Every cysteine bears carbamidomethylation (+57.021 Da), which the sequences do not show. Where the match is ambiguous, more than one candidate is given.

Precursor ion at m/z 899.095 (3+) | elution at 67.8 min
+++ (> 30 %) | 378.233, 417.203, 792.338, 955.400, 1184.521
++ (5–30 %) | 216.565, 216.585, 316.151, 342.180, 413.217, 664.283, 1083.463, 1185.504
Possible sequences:
- SDITPEAASILDNAITQYQSCGNAR: probable
Modifications: only the fixed ones
Formula: C111H179N33O43S
Monoisotopic mass: 2694.2555 Da
Cleavages seen: 7 of 24
Residues whose order the peaks leave open: S1-I3, P5-I15, S20-R25
Identified fragments:
b3	316.15
b4	417.20
y6	664.28
y7	792.34
y8	955.40
y9	1083.46
y10	1184.52

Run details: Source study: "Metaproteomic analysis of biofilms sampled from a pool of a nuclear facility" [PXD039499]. Peptides were generated by digestion with trypsin. The peptides were measured on Q Exactive HF.